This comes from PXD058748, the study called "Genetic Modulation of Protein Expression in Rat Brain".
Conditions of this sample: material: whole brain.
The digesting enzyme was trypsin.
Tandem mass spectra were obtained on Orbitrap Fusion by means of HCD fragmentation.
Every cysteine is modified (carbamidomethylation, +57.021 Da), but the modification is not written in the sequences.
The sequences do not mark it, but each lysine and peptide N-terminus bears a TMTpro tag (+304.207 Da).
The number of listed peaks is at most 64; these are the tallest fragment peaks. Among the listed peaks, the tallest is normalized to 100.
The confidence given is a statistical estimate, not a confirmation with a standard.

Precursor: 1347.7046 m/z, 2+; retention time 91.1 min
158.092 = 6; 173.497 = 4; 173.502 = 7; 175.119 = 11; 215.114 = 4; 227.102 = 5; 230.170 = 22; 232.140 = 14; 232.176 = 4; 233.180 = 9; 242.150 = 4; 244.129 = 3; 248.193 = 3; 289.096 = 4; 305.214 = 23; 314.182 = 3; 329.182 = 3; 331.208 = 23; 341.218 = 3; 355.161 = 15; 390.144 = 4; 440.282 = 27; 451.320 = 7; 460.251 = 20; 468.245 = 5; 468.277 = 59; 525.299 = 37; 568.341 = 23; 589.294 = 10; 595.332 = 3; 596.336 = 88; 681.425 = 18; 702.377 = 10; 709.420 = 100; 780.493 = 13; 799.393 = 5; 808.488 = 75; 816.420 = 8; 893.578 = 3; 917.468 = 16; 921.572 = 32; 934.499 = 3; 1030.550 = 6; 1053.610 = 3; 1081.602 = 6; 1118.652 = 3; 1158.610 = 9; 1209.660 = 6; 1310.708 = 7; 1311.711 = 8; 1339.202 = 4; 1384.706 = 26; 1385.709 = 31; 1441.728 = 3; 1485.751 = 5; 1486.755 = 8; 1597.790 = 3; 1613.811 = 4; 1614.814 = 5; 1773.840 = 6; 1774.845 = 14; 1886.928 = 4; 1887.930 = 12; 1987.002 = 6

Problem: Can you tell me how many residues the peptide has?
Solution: A total of 21 residues.

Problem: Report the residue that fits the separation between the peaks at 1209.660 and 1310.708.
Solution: Observed difference: 101.048. Matching residue: threonine (T). Residue mass: 101.048.

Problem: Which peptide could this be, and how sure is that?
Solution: YGALVICQTPEQITNLEEVGR, 99%

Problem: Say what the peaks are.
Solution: y1-NH3 = 158.092, y1 = 175.119, y2-NH3 = 215.114, internal PE = 227.102, y2 = 232.140, internal QI = 242.150, internal CQ = 289.096, cleaved tag = 305.214, y3-NH3 = 314.182, internal ITN = 329.182, y3 = 331.208, internal GALV = 341.218, internal PEQ = 355.161, internal CQT = 390.144, a1 = 440.282, y4 = 460.251, internal PEQI = 468.245, b1 = 468.277, b2 = 525.299, a3 = 568.341, y5 = 589.294, b3 = 596.336, a4 = 681.425, y6 = 702.377, b4 = 709.420, a5 = 780.493, y7-NH3 = 799.393, b5 = 808.488, y7 = 816.420, a6 = 893.578, y8 = 917.468, b6 = 921.572, y9 = 1030.550, a7 = 1053.610, b7 = 1081.602, y10 = 1158.610, b8 = 1209.660, b9 = 1310.708, b9 isotope = 1311.711, prec-NH3++ = 1339.202, y12 = 1384.706, y12 isotope = 1385.709, y13 = 1485.751, y13 isotope = 1486.755, y14 = 1613.811, y14 isotope = 1614.814, y15 = 1773.840, y16 = 1886.928

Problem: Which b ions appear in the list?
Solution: b1, b2, b3, b4, b5, b6, b7, b8 and b9.

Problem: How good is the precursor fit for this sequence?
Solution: The deviation from the calculated m/z of 1347.7082 is -2.7 ppm.

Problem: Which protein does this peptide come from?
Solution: Elongation factor Ts, mitochondrial (Tsfm, Q9QYU2), residues 233 to 253.

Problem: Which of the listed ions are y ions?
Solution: y1, y2, y3, y4, y5, y6, y7, y8, y9, y10, y12, y13, y14, y15 and y16.